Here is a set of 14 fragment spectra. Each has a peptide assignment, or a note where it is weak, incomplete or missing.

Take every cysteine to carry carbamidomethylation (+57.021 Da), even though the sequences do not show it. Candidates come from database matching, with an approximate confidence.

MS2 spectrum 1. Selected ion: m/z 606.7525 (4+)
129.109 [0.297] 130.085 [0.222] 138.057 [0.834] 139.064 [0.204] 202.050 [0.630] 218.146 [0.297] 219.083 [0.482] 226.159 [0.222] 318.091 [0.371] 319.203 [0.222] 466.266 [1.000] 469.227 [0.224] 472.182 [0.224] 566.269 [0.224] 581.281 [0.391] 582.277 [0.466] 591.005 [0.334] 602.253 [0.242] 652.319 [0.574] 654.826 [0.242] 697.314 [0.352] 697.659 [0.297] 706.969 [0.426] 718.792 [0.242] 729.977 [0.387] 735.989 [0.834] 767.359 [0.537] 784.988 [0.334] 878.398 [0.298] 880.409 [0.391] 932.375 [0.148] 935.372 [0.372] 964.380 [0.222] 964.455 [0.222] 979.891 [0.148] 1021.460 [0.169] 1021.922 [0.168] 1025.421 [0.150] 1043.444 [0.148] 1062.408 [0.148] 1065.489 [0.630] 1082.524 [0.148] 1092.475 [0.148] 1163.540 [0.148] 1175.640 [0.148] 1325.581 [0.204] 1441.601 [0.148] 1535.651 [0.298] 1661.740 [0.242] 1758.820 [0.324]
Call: AM(ox)SDDEPKQDKTS(ph)QDADFTAK
ID confidence: 75%
Next best: AM(ox)SDDEPKQDKT(ph)SQDADFTAK, probability 15%
Protein match: Sec-independent protein translocase protein TatA (tatA, P69430)
Annotation for the first candidate: 218.146 [y2 +AK]; 319.203 [y3 +T]; 466.266 [y4 +F]; 581.281 [y5 +D]; 652.319 [y6 +A]; 767.359 [y7 +D]; 1062.408 [y9 +S(ph)Q]; 880.409 [y15++]; 706.969 [y18+++ +DDE]; 735.989 [y19+++ +S]; 784.988 [y20+++ +M(ox)]; 219.083 [b2 +AM(ox)]; 130.085 [y1-NH3]; 878.398 [y8-NH3]; 964.455 [y9-H3PO4]; 1065.489 [y10-H3PO4]; 602.253 [p-H2O++++]; 318.091 [int SDD]

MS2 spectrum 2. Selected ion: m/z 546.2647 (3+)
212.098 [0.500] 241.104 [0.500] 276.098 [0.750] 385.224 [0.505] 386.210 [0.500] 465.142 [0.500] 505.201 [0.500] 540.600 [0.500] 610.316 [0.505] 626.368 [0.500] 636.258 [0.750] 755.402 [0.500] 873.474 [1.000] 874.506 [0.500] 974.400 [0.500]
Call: M(ox)QTQMQTQQIQQK
ID confidence: 80%
Next best: MQTQM(ox)QTQQIQQK, probability 5%
Protein match: Uncharacterized protein YhhA (yhhA, P0ADX7)
Annotation for the first candidate: 873.474 [y7]; 276.098 [b2 +M(ox)Q]; 505.201 [b4 +TQ]; 636.258 [b5 +M]; 386.210 [y3-NH3]; 755.402 [y6-NH3]

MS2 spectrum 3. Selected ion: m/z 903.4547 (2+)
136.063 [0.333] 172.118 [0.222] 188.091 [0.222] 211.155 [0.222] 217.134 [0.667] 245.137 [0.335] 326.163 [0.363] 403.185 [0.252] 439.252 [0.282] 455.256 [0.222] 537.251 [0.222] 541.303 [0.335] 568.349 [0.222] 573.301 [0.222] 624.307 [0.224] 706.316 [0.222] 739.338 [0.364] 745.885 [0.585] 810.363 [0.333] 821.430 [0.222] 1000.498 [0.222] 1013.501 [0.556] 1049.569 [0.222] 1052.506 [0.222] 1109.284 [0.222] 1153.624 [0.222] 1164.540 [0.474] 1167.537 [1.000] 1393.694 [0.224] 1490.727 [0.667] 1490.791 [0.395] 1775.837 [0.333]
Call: MIAPILDEIADEYQGK
ID confidence: 90%
Precursor error: +1.7 ppm | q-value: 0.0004 | Protein match: Thioredoxin 1 (trxA, P0AA27) | Order not shown by the fragments: M1-I2, E8-I9, E12-K16
Annotation: 624.307 [y5]; 739.338 [y6 +D]; 810.363 [y7 +A]; 1052.506 [y9 +EI]; 1167.537 [y10 +D]; 1393.694 [y12 +IL]; 745.885 [y13++ +P]; 245.137 [b2 +MI]; 1049.569 [b10-H2O]

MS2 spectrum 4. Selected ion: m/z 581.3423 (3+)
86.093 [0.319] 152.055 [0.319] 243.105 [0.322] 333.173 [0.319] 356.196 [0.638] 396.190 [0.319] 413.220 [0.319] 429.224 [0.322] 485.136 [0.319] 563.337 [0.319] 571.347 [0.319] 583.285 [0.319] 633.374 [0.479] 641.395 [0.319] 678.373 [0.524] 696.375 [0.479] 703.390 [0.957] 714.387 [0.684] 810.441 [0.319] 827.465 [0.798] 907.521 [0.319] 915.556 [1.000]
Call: NQLGSTIIVLATVVEGK
ID confidence: 90%
Precursor error: +3.7 ppm | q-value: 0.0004 | Protein match: Alanine--tRNA ligase (alaS, P00957) | Order not shown by the fragments: N1-Q2, S5-I7, V9-L10, A11-V14, E15-K17
Annotation: 333.173 [y3 +EGK]; 703.390 [y7]; 915.556 [y9 +VL]; 243.105 [b2 +NQ]; 356.196 [b3 +L]; 413.220 [b4 +G]; 714.387 [b7 +STI]; 827.465 [b8 +I]; 396.190 [b4-NH3]; 583.285 [b6-H2O]; 696.375 [b7-H2O]; 810.441 [b8-NH3]

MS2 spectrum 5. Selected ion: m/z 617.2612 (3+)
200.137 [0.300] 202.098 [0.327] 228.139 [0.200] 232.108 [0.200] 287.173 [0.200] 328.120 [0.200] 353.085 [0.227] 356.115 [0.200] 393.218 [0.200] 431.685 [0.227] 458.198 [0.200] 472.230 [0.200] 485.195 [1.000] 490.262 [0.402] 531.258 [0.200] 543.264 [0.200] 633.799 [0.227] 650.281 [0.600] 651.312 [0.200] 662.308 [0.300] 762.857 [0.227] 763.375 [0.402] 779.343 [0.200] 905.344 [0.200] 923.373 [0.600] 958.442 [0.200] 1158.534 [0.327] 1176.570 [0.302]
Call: NLSNFAS(ph)LGSECTVDR
ID confidence: 60%
Next best: NLS(ph)NFASLGSECTVDR, probability 25%
Protein match: Glyoxalase ElbB (elbB, P0ABU5)
Annotation for the first candidate: 490.262 [y4]; 650.281 [y5 +C]; 779.343 [y6 +E]; 923.373 [y8 +GS]; 228.139 [b2 +NL]; 662.308 [y12-H3PO4++]; 200.137 [a2]; 287.173 [a3]

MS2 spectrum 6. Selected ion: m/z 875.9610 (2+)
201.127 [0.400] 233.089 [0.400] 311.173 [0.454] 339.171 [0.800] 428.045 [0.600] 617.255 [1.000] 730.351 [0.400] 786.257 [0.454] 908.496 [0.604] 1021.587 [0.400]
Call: (pyro)-QAGVYDLLSEAFVEVK
ID confidence: 60%
Annotation: 339.171 [b4]; 617.255 [b6 +YD]; 730.351 [b7 +L]; 311.173 [a4]

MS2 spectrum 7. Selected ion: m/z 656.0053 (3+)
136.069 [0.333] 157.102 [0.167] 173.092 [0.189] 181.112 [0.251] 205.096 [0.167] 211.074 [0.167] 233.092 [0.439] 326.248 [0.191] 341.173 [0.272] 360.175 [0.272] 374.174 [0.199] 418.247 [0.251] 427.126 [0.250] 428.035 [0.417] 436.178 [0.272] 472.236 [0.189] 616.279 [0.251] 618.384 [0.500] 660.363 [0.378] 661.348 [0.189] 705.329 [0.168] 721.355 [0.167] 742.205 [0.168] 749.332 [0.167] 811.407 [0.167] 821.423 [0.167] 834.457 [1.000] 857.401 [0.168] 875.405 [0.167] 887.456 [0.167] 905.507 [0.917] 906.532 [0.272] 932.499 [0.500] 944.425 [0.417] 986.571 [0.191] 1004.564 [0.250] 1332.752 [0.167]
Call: TMACGIAGLSVATDSLSAIK
ID confidence: 90%
Precursor error: +1.5 ppm | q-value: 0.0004 | Protein match: PFL-like enzyme TdcE (tdcE, P42632) | Order not shown by the fragments: T1-M2, A3-I6, A7-L9, T13-D14, S15-K20
Annotation: 618.384 [y6]; 834.457 [y8 +TD]; 905.507 [y9 +A]; 1004.564 [y10 +V]; 1332.752 [y14]; 233.092 [b2 +TM]; 875.405 [b9]; 986.571 [y10-H2O]; 857.401 [b9-H2O]; 944.425 [b10-H2O]

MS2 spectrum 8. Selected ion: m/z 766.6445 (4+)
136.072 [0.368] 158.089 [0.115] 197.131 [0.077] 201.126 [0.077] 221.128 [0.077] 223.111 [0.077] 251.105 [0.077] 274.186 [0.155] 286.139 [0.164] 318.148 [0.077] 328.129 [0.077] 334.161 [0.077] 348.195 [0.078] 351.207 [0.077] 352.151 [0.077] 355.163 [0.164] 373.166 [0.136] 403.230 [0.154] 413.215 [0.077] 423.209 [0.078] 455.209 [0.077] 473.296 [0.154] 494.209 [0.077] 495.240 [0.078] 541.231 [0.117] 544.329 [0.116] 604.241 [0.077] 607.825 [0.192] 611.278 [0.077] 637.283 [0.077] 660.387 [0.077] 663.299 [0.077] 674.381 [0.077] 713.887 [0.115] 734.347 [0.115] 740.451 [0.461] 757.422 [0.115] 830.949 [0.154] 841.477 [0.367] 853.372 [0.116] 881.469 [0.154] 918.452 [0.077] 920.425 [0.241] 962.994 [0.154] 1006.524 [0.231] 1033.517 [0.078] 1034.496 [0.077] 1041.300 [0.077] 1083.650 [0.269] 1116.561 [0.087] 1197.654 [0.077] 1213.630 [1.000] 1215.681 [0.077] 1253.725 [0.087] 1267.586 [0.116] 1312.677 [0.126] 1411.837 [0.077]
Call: YQNTNIEGIYAVGDNTGAVELTPVAVAAGR
ID confidence: 60%
Annotation: 544.329 [y6]; 740.451 [y8 +PV]; 841.477 [y9 +T]; 1253.725 [y13]; 734.347 [b6]; 920.425 [b8 +EG]; 1267.586 [b11 +IYA]; 1213.630 [y25-NH3++]; 604.241 [b5-NH3]; 348.195 [int IYA]

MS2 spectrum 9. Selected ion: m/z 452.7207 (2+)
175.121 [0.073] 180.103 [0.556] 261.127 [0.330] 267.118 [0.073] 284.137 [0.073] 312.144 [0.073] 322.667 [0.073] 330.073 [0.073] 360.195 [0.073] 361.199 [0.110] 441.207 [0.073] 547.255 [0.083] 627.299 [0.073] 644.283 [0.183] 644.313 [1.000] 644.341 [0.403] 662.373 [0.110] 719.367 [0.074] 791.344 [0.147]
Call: IM(ox)PGEWR
ID confidence: 99%
Precursor error: -0.5 ppm | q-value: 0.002 | Protein match: Putative glutamine amidotransferase YafJ (yafJ, Q47147) | Order not shown by the fragments: G4-E5
Annotation: 175.121 [y1 +R]; 361.199 [y2 +W]; 547.255 [y4 +GE]; 644.313 [y5 +P]; 322.667 [y5++]; 791.344 [y6 +M(ox)]; 261.127 [b2 +IM(ox)]; 627.299 [y5-NH3]

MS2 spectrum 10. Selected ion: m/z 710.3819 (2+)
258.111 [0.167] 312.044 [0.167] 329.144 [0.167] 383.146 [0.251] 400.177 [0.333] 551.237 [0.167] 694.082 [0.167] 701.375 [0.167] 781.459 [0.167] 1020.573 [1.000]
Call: QEAAPAAAPAPAAGVK
ID confidence: 90%
Precursor error: -1.8 ppm | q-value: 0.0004 | Protein match: Dihydrolipoyllysine-residue acetyltransferase component of pyruvate dehydrogenase complex (aceF, P06959) | Order not shown by the fragments: Q1-E2, P5-A7, A8-K16
Annotation: 781.459 [y9]; 1020.573 [y12 +PAA]; 258.111 [b2 +QE]; 329.144 [b3 +A]; 400.177 [b4 +A]; 551.237 [b6-NH3]; 701.375 [p-H2O++]

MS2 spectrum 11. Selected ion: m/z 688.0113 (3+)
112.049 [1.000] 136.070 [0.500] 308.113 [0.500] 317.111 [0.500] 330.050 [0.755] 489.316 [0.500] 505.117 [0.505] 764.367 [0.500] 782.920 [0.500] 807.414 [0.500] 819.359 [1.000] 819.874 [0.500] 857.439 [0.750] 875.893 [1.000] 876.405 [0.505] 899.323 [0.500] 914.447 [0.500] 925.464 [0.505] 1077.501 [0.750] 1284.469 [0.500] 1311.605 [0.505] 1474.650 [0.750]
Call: VLVLYYSM(ox)YGHIETMAR
ID confidence: 90%
Precursor error: +2.8 ppm | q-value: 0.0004 | Protein match: NAD(P)H dehydrogenase (quinone) (Z1423/Z1504, Q8X4B4) | Order not shown by the fragments: V1-V3, S7-M8, H11-R17
Annotation: 857.439 [y7]; 914.447 [y8 +G]; 1077.501 [y9 +Y]; 1311.605 [y11 +SM(ox)]; 1474.650 [y12 +Y]; 819.359 [y13++ +Y]; 875.893 [y14++ +L]

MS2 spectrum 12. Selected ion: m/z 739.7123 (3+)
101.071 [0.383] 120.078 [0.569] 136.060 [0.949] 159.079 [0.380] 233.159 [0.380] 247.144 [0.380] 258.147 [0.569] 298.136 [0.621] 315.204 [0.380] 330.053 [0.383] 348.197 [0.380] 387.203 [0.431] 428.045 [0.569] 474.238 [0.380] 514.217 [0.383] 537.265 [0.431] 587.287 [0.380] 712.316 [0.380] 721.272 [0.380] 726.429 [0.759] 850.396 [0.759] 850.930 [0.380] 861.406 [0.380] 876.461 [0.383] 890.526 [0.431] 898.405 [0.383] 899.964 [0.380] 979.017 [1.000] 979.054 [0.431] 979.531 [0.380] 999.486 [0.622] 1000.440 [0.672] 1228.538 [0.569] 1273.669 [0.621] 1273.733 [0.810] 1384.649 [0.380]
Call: SAVFIPFAGVTQTWDDYTAK
ID confidence: 90%
Precursor error: +16.3 ppm | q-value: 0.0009 | Protein match: Peptidase E (pepE, P0A7C7) | Order not shown by the fragments: S1-A2, F4-I5, P6-A8, G9-V10, T11-T13, D15-K20
Annotation: 712.316 [y6]; 898.405 [y7 +W]; 1228.538 [y10 +TQT]; 1384.649 [y12 +GV]; 850.396 [y15++ +PFA]; 159.079 [b2 +SA]; 258.147 [b3 +V]; 387.203 [b4-H2O]; 101.071 [immonium Q]; 120.078 [immonium F]

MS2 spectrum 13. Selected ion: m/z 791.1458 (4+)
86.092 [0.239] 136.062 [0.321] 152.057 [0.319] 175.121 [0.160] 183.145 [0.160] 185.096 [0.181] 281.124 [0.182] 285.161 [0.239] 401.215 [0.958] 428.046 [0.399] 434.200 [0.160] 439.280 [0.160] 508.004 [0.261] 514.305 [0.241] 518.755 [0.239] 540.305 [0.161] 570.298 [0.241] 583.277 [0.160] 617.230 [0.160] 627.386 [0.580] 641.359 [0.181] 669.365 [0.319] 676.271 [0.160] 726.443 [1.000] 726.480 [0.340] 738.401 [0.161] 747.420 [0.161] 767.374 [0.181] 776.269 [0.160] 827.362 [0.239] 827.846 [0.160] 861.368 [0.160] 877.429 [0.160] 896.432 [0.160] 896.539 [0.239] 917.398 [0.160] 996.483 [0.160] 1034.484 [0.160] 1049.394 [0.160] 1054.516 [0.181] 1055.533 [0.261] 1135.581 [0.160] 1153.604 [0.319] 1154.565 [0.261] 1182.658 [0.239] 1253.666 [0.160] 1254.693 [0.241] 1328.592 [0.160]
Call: GVGQVEVSPNSVQGYDYEADGNGIVLLPER
ID confidence: 90%
Precursor error: +7.2 ppm | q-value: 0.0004 | Protein match: Autoinducer 2-binding protein LsrB (lsrB, Q8XAY9) | Order not shown by the fragments: G1-E6, S8-S11, Q13-E18, D20-N22, G23-I24, P28-E29
Annotation: 175.121 [y1 +R]; 401.215 [y3 +PE]; 514.305 [y4 +L]; 627.386 [y5 +L]; 726.443 [y6 +V]; 896.539 [y8 +GI]; 1182.658 [y11 +DGN]; 1253.666 [y12 +A]; 570.298 [b6]; 669.365 [b7 +V]; 1054.516 [b11]; 1153.604 [b12 +V]; 996.483 [y18-NH3++]; 1135.581 [b12-H2O]

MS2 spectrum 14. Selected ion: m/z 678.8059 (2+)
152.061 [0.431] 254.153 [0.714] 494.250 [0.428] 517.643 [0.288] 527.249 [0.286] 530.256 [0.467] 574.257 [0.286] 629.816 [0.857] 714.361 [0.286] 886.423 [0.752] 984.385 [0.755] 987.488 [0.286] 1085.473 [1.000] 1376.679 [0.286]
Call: ATVTGDGLS(ph)QEAK
ID confidence: 55%
Annotation: 984.385 [y9]; 1085.473 [y10 +T]; 886.423 [y9-H3PO4]; 987.488 [y10-H3PO4]; 494.250 [y10-H3PO4++]; 254.153 [b3-H2O]; 527.249 [b6-H2O]; 629.816 [p-H3PO4++]

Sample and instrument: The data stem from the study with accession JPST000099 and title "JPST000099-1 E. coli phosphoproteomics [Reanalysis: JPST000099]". The biological source of the sample is Escherichia coli. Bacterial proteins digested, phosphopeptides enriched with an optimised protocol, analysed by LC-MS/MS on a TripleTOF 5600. Proteolysis was carried out with trypsin. The spectra were recorded on TripleTOF 5600.